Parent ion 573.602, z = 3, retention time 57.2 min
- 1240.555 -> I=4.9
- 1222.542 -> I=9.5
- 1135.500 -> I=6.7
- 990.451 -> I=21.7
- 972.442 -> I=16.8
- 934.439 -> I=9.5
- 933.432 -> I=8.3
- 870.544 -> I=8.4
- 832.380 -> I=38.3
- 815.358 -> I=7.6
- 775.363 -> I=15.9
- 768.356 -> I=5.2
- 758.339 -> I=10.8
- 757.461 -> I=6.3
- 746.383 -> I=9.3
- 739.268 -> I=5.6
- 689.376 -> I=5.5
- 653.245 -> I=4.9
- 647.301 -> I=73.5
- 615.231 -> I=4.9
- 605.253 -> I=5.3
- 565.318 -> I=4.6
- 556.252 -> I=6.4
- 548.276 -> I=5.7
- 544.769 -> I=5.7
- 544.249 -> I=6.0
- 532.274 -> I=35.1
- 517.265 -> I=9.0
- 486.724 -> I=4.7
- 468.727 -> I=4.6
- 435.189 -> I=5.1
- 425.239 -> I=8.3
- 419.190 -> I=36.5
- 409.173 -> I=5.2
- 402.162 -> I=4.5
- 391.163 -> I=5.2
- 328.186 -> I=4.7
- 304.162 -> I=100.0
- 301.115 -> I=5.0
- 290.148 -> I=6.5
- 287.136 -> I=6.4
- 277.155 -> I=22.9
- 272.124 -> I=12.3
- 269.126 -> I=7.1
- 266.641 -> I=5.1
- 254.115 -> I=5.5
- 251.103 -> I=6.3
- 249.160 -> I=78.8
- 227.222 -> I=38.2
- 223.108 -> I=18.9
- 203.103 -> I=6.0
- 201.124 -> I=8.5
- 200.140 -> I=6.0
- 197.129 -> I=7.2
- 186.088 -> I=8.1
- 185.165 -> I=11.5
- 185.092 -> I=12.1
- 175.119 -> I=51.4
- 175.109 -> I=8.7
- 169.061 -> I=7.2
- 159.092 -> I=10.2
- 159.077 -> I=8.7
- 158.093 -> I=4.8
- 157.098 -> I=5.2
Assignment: YLTTSYGTGQDIDER (prob. 99%)
Modifications: none
Elemental formula: C73H111N19O29
Explained intensity: 74%
Bonds covered: 11 of 14
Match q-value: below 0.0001
Stretches of unproven order: Y1-L2, S5-Y6
Fragment matches:
ion	m/z
y1-NH3	158.093
internal GT	159.077
internal TT-CO	175.109
y1	175.119
internal TT-H2O	185.092
internal GQ	186.088
internal TT	203.103
internal SY-CO	223.108
a2	249.160
internal SY	251.103
y4²⁺	266.641
b2	277.155
y2-NH3	287.136
internal GQD	301.115
y2	304.162
y3-NH3	402.162
internal TSYG	409.173
y3	419.190
y9-H2O²⁺	486.724
y4	532.274
b5-H2O	548.276
y5	647.301
y6-NH3	758.339
b7-H2O	768.356
y6	775.363
y7-NH3	815.358
y7	832.380
y8	933.432
y8 13C	934.439
y9-H2O	972.442
y9	990.451
y10-H2O	1135.500
y11-H2O	1222.542
y11	1240.555

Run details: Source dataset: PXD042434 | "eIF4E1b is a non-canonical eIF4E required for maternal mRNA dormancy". Sample: Danio rerio. Anti-GFP agarose immunoprecipitation from oocyte or embryo lysates, on-bead tryptic digestion; nanoLC (PepMap C18, 120 min gradient) on Orbitrap Exploris 480 or Orbitrap Eclipse with FAIMS, data-dependent acquisition. Protease used: trypsin. Fragmentation method: HCD.